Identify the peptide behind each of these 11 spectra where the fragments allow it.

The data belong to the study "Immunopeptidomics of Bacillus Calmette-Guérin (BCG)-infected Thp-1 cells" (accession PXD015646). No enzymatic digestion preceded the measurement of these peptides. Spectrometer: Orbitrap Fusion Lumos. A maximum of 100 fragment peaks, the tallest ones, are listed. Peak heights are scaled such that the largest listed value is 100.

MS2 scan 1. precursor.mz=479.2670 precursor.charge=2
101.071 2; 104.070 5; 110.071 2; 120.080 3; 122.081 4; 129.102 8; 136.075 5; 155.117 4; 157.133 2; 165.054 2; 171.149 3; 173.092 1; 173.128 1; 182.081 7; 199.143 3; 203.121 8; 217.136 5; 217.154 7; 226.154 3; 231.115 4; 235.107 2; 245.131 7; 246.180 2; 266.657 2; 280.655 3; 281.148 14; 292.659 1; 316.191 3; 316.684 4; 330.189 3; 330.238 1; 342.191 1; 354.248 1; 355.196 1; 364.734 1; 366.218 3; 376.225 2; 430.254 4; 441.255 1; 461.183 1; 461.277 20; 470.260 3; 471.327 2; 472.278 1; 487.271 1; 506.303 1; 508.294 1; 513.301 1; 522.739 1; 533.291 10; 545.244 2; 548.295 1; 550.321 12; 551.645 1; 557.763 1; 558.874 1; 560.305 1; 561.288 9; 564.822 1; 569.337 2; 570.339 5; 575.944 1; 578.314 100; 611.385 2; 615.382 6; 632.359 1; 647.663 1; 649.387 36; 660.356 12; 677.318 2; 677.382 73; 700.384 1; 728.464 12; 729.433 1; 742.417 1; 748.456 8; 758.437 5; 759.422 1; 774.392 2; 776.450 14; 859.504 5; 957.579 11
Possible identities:
* QGRVHVVY 90%
PTMs: none
Precursor error: +0.3 ppm
Matched intensity: 62%
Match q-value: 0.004
Source protein: A disintegrin and metalloproteinase with thrombospondin motifs 2 (ADAMTS2, O95450)
Matched peaks: 182.081: y1; 281.148: y2; 342.191: b3; 441.255: b4; 578.314: b5; 677.382: b6; 776.450: b7; 560.305: b5-H2O; 561.288: b5-NH3; 280.655: b5-H2O^2; 660.356: b6-NH3; 330.189: b6-H2O^2; 758.437: b7-H2O; 759.422: b7-NH3; 101.071: a1; 550.321: a5; 649.387: a6; 748.456: a7; 470.260: precursor-H2O^2; 171.149: int VV-CO; 199.143: int VV; 110.071: immonium H; 136.075: immonium Y

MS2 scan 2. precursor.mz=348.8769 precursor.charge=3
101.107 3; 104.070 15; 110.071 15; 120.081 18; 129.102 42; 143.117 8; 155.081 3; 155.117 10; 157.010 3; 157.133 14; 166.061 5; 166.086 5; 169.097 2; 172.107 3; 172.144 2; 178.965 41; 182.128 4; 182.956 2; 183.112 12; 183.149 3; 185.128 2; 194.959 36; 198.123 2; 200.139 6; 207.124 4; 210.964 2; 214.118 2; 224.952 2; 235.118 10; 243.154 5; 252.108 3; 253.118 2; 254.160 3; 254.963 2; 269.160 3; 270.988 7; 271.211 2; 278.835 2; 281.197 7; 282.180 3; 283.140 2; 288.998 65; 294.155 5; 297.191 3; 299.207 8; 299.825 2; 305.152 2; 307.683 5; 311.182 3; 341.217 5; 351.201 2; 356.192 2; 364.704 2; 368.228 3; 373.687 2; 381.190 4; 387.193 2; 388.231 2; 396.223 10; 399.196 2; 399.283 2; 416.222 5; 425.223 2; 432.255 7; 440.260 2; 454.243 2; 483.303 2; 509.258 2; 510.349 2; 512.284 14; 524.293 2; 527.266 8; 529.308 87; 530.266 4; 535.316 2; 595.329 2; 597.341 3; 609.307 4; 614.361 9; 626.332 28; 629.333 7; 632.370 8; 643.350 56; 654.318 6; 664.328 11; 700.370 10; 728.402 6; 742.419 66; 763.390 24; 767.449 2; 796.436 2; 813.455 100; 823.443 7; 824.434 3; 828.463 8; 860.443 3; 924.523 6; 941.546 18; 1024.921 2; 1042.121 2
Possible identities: none found

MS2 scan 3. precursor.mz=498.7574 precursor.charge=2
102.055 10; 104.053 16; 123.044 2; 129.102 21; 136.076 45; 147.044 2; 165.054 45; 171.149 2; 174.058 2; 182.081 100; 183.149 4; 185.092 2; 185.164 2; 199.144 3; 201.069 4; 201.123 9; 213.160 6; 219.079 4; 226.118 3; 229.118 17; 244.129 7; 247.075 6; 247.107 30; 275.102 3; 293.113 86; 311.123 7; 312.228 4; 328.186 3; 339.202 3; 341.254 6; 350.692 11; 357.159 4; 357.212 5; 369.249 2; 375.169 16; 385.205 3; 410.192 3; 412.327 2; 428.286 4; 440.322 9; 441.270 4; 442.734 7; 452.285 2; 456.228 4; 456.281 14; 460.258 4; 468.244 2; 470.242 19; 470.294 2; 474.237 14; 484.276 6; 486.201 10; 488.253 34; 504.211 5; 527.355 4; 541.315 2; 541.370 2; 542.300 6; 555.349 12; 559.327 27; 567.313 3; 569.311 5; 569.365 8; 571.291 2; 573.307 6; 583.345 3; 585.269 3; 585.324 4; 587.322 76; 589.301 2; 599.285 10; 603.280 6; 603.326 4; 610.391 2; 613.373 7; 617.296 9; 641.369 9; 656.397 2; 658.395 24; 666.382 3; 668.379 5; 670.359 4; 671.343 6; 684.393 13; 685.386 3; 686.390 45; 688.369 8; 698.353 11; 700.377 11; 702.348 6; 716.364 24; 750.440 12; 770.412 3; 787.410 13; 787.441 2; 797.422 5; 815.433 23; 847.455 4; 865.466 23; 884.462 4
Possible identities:
* MDKLVVEY 95%
PTMs: none
Precursor error: +0.5 ppm
Matched intensity: 63%
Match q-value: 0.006
Source protein: Monoacylglycerol lipase ABHD2 (ABHD2, P08910)
Matched peaks: 182.081: y1; 311.123: y2; 410.192: y3; 750.440: y6; 865.466: y7; 247.075: b2; 375.169: b3; 488.253: b4; 587.322: b5; 686.390: b6; 815.433: b7; 293.113: y2-H2O; 847.455: y7-H2O; 357.159: b3-H2O; 470.242: b4-H2O; 569.311: b5-H2O; 668.379: b6-H2O; 797.422: b7-H2O; 219.079: a2; 460.258: a4; 559.327: a5; 658.395: a6; 787.441: a7; 171.149: int VV-CO; 185.164: int LV-CO; 199.144: int VV; 201.123: int VE-CO; 213.160: int LV; 229.118: int VE; 244.129: int DK; 312.228: int LVV; 328.186: int VVE; 341.254: int KLV; 357.212: int DKL; 440.322: int KLVV; 441.270: int LVVE; 456.281: int DKLV; 102.055: immonium E; 104.053: immonium M; 136.076: immonium Y

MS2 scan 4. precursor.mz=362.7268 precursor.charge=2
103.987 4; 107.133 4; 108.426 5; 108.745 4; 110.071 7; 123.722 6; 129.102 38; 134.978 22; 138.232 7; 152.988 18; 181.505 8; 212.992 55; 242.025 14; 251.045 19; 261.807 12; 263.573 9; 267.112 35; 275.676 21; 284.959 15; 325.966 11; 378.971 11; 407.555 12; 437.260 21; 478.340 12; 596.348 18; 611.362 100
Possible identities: none found

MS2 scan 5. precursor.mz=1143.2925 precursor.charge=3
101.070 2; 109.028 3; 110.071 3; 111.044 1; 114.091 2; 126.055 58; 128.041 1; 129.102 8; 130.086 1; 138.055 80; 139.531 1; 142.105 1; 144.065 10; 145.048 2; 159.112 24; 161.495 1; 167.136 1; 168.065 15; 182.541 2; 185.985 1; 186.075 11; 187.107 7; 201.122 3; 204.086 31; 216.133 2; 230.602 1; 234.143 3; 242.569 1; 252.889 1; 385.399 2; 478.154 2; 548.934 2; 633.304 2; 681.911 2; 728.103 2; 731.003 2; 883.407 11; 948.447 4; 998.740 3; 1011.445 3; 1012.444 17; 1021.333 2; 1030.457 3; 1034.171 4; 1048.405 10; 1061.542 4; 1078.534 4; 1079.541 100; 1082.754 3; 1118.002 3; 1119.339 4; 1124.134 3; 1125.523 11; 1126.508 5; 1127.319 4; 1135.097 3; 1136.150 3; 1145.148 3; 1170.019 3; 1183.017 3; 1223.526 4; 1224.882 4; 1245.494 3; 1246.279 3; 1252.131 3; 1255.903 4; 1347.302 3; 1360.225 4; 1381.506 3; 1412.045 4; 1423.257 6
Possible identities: no reliable match

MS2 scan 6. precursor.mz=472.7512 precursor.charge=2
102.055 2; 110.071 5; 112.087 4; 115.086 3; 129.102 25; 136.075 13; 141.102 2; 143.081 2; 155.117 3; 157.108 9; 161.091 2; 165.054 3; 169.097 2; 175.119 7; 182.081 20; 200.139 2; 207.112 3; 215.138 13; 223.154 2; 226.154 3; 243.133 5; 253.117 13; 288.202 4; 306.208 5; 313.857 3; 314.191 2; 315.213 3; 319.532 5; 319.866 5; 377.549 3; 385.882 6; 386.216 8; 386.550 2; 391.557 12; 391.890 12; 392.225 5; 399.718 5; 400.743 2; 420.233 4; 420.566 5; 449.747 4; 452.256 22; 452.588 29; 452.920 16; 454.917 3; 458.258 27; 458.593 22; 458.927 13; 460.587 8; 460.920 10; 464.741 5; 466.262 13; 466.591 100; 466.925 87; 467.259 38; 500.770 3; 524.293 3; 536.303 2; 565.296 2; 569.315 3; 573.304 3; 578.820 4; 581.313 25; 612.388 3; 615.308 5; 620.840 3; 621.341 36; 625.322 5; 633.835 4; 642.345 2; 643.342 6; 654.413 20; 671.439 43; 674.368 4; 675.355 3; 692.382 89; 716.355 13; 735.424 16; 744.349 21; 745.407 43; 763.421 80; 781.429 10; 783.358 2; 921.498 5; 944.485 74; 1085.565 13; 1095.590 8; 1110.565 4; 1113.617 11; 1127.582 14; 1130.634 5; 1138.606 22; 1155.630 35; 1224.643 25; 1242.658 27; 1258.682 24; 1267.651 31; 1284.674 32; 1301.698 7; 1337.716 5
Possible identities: not identified

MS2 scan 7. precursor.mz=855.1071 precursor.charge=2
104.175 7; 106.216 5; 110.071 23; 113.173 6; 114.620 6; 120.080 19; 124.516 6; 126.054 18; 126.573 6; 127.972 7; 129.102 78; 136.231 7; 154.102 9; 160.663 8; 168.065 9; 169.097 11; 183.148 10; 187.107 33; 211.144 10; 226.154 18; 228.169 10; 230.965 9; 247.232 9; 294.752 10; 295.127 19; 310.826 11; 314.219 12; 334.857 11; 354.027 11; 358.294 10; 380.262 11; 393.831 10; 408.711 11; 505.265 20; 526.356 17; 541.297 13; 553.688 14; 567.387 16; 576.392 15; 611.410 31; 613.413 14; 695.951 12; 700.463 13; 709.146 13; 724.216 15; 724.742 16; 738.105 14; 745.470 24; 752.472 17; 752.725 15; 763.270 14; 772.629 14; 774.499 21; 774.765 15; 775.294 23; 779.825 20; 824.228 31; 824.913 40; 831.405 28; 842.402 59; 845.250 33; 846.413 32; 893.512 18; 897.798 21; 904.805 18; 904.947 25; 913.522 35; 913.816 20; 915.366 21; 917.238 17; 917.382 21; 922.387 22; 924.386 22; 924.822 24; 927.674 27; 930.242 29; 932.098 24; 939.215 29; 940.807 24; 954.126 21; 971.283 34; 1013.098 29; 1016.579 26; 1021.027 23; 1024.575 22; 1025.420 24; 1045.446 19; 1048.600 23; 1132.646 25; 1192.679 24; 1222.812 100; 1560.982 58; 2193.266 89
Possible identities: unidentified

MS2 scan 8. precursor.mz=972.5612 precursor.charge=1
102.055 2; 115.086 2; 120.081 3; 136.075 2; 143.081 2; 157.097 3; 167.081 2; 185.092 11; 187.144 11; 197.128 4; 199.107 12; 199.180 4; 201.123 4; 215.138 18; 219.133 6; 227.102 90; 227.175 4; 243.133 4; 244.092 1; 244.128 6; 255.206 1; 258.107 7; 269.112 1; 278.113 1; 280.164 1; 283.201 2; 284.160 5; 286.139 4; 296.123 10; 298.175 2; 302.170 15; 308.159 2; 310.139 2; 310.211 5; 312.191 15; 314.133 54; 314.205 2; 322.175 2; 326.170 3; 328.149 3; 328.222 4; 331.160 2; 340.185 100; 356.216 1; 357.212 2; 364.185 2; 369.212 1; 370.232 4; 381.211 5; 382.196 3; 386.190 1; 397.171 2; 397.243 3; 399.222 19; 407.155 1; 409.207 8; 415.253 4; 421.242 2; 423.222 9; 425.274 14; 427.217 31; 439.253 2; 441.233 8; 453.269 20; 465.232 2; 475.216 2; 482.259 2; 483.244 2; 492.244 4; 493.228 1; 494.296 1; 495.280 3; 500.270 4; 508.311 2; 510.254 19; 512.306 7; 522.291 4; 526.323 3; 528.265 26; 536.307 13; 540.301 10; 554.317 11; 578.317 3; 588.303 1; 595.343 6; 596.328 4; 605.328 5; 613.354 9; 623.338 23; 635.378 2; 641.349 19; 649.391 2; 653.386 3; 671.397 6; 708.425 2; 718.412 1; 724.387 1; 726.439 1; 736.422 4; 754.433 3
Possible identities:
* SPELLITIS 35%
* TVTPELLSI 25%
* SPEIIITSL 25%
More than one peptide fits the precursor and some of the fragments.
Matched peaks, assuming the first: 219.133: y2; 185.092: b2; 314.133: b3; 427.217: b4; 540.301: b5; 653.386: b6; 754.433: b7; 201.123: y2-H2O; 302.170: y3-H2O; 415.253: y4-H2O; 409.207: b4-H2O; 522.291: b5-H2O; 635.378: b6-H2O; 736.422: b7-H2O; 157.097: a2; 286.139: a3; 399.222: a4; 512.306: a5; 726.439: a7; 102.055: immonium E

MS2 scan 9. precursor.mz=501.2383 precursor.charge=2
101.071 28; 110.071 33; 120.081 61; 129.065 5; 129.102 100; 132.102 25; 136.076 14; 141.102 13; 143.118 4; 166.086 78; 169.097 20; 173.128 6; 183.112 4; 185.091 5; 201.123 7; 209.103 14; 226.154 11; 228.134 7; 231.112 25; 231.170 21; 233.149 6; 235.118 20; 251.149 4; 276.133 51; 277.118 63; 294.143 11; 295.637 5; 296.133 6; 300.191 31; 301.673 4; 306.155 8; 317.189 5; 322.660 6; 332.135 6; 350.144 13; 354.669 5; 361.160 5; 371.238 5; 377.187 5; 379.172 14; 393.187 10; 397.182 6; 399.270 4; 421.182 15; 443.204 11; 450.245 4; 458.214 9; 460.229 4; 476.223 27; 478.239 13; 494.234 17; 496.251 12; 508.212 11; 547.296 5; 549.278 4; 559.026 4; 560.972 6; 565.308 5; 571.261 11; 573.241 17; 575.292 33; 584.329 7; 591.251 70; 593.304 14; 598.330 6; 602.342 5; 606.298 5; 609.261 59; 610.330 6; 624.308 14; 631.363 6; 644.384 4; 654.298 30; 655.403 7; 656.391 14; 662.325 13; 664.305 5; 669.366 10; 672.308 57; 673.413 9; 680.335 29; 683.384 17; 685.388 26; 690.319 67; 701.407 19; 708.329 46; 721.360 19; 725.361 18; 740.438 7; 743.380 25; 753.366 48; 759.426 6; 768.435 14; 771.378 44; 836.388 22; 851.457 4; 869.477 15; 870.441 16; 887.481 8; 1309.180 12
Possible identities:
* DPHASTVQF 95%
PTMs: none
Precursor error: +0.6 ppm
Matched intensity: 44%
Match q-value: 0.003
Source protein: GA-binding protein subunit beta-2 (GABPB2, Q8TAK5)
Matched peaks: 166.086: y1; 294.143: y2; 350.144: b3; 421.182: b4; 508.212: b5; 609.261: b6; 708.329: b7; 354.669: b7^2; 836.388: b8; 276.133: y2-H2O; 277.118: y2-NH3; 771.378: y7-H2O; 332.135: b3-H2O; 591.251: b6-H2O; 690.319: b7-H2O; 185.091: a2; 393.187: a4; 680.335: a7; 296.133: int HAS; 306.155: int PHA; 397.182: int HAST; 494.234: int PHAST; 593.304: int PHASTV; 101.071: immonium Q; 110.071: immonium H; 120.081: immonium F

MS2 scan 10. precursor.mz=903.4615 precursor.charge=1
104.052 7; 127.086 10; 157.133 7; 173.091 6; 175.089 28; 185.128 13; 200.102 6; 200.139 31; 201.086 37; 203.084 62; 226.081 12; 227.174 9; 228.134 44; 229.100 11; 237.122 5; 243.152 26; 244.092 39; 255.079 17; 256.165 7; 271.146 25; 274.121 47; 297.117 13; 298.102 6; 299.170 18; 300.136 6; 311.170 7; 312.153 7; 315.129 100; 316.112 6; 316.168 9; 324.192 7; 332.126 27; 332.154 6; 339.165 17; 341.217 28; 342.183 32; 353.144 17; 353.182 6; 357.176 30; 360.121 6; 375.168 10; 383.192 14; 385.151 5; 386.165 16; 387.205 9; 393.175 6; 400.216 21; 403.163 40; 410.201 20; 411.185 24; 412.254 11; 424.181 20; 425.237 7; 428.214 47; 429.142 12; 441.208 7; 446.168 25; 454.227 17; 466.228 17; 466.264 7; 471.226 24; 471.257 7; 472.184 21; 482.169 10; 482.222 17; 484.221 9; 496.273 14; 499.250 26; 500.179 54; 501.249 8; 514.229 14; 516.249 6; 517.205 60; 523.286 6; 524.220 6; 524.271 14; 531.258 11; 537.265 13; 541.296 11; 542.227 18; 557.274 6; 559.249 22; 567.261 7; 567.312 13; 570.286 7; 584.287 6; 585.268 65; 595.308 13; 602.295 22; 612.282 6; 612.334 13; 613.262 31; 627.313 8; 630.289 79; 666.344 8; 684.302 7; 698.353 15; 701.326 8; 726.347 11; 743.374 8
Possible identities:
* AMAENILAA 90%
PTMs: none
Precursor error: +1.2 ppm
Matched intensity: 43%
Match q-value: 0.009
Source protein: Nucleolar protein 4-like (NOL4L, Q96MY1)
Matched peaks: 203.084: b2; 274.121: b3; 403.163: b4; 517.205: b5; 630.289: b6; 743.374: b7; 256.165: y3-H2O; 612.334: y6-H2O; 385.151: b4-H2O; 500.179: b5-NH3; 612.282: b6-H2O; 613.262: b6-NH3; 726.347: b7-NH3; 175.089: a2; 375.168: a4; 602.295: a6; 297.117: int AEN-H2O; 315.129: int AEN; 332.126: int MAE; 339.165: int ENI-H2O; 341.217: int NIL; 357.176: int ENI; 412.254: int NILA; 428.214: int AENI; 446.168: int MAEN; 104.052: immonium M

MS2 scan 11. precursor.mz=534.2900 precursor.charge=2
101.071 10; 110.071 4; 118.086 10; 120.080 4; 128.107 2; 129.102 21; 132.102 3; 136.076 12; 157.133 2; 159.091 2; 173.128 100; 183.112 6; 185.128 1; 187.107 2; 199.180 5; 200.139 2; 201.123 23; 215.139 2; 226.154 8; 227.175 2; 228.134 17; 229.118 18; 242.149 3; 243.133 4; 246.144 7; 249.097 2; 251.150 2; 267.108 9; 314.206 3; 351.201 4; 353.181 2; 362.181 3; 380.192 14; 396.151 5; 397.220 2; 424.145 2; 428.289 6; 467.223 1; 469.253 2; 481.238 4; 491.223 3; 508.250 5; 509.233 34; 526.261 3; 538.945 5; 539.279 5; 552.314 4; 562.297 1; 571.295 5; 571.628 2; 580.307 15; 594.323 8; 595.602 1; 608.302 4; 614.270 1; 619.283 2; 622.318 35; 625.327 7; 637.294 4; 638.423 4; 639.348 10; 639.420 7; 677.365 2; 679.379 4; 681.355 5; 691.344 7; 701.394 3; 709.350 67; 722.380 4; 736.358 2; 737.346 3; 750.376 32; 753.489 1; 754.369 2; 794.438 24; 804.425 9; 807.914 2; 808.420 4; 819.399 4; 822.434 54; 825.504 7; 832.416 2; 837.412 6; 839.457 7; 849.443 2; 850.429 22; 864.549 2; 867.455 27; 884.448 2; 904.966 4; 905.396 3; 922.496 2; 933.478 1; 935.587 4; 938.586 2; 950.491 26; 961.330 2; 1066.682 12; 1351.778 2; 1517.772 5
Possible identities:
* LLSEHEQLV 98%
PTMs: none
Precursor error: -0.4 ppm
Matched intensity: 22%
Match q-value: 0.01
Source protein: Golgi integral membrane protein 4 (GOLIM4, O00461)
Matched peaks: 118.086: y1; 625.327: y5; 754.369: y6; 227.175: b2; 314.206: b3; 580.307: b5; 709.350: b6; 837.412: b7; 950.491: b8; 608.302: y5-NH3; 736.358: y6-H2O; 737.346: y6-NH3; 562.297: b5-H2O; 691.344: b6-H2O; 819.399: b7-H2O; 199.180: a2; 552.314: a5; 681.355: a6; 922.496: a8; 101.071: immonium Q; 110.071: immonium H